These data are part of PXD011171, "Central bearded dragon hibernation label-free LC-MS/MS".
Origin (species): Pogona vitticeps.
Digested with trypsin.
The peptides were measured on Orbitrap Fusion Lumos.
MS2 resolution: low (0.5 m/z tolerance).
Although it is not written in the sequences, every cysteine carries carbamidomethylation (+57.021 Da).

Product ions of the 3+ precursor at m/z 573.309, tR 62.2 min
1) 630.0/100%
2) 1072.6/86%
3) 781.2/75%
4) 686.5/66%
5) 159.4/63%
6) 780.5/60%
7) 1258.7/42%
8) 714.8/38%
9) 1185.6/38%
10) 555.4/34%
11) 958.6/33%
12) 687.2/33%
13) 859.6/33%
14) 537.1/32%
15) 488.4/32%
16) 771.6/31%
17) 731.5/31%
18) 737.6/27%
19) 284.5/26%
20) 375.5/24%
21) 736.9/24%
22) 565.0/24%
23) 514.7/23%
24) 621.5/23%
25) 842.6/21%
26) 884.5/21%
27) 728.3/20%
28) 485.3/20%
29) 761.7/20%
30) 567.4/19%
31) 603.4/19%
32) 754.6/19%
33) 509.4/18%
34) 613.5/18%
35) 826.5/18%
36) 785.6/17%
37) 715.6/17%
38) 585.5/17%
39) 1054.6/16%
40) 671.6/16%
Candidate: SASTLWNVQKDLKDL
Probability correct: 0.99
Modified residues: none; Monoisotopic mass: 1716.9046 Da; Share of listed intensity explained: 52%; Bond coverage: 9 of 14; From protein: L-lactate dehydrogenase (LDHB, A0ABM5GDR5); Position in protein: 319-333; Taxon: Pogona vitticeps; Order not shown by the fragments: S1-A2, S3-T4, V8-Q9, K13-L15
Ion assignments: 375.5: y3, 488.4: y4, 603.4: y5, 731.5: y6, 958.6: y8, 1072.6: y9, 537.1: y9^2, 1258.7: y10, 630.0: y10^2, 686.5: y11^2, 780.5: y13^2, 585.5: y5-H2O, 1054.6: y9-H2O, 485.3: b9-H2O^2, 736.9: y12^2 or b13^2, 842.6: y7-NH3 or b8-NH3, 859.6: y7 or b8, 567.4: precursor-H2O^3